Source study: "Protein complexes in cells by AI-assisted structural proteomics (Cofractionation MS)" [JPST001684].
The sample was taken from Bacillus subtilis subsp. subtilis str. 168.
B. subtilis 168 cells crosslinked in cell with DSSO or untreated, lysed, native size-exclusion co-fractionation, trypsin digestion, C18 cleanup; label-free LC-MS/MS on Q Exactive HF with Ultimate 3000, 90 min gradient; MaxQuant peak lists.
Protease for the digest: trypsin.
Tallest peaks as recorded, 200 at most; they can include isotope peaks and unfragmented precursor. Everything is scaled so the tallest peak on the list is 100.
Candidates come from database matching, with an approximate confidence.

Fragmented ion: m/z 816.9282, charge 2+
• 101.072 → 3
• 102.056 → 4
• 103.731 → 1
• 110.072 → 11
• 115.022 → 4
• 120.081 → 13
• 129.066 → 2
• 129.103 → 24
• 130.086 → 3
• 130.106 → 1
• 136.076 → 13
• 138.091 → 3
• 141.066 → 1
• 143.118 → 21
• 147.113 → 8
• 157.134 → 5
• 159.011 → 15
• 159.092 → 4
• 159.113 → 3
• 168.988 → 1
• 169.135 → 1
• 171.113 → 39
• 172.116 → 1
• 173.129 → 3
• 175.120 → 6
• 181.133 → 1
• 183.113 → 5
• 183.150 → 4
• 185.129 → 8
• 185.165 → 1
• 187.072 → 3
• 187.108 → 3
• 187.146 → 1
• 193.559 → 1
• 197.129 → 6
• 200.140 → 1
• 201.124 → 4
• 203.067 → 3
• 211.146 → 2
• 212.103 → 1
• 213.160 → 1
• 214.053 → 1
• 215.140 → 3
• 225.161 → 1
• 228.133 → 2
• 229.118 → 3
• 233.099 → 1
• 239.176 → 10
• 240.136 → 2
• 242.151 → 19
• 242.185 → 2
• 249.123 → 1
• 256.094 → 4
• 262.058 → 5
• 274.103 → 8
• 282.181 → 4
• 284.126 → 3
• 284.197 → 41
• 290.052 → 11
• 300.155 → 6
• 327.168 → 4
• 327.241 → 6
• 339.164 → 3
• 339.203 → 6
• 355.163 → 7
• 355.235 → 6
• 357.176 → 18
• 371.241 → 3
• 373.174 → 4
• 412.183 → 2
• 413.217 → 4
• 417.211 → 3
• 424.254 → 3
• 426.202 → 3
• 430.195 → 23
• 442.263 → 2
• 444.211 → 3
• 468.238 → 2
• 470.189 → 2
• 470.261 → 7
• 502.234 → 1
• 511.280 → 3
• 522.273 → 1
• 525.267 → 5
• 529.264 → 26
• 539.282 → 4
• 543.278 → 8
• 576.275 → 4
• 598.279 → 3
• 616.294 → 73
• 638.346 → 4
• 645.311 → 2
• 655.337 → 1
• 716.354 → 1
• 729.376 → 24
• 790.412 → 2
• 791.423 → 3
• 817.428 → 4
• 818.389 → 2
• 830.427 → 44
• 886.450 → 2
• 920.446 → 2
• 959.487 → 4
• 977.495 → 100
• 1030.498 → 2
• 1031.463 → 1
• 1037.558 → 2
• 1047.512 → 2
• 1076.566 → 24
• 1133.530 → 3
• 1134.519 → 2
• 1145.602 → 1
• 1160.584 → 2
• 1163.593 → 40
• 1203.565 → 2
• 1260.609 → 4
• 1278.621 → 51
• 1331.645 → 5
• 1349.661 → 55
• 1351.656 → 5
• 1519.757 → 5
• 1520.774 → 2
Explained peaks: 147.113 (y1 +K), 430.195 (y4 +N[-17.0265]GE), 529.264 (y5 +V), 616.294 (y6 +S), 729.376 (y7 +I), 830.427 (y8 +T), 977.495 (y9 +F), 1076.566 (y10 +V), 1163.593 (y11 +S), 1278.621 (y12 +D), 1349.661 (y13 +A), 1519.757 (y15 +GI), 171.113 (b2 +IG), 284.197 (b3 +I), 355.235 (b4 +A), 470.261 (b5 +D), 129.103 (y1-H2O), 130.086 (y1-NH3), 412.183 (y4-H2O), 598.279 (y6-H2O), 959.487 (y9-H2O), 1260.609 (y12-H2O), 1331.645 (y13-H2O), 539.282 (b6-H2O), 638.346 (b7-H2O), 143.118 (a2), 327.241 (a4), 442.263 (a5), 157.134 (internal IA-CO), 159.113 (internal SV-CO), 173.129 (internal IS-CO), 183.113 (internal IS-H2O), 185.129 (internal IA), 187.072 (internal AD), 187.108 (internal SV), 187.146 (internal TI-CO), 197.129 (internal TI-H2O), 201.124 (internal IS), 203.067 (internal DS), 215.140 (internal TI), 242.151 (internal GIA), 249.123 (internal FT), 256.094 (internal ADS-H2O), 274.103 (internal ADS), 284.126 (internal SVN[-17.0265]), 300.155 (internal IAD), 357.176 (internal GIAD), 373.174 (internal ADSV), 102.056 (E immonium), 120.081 (F immonium), 130.106 (y1-H2O isotope), 172.116 (b2 isotope)
Sequence: IGIADSVFTISVN[-17.0265]GEK
How sure: likely
Precursor neutral mass: 1631.842 Da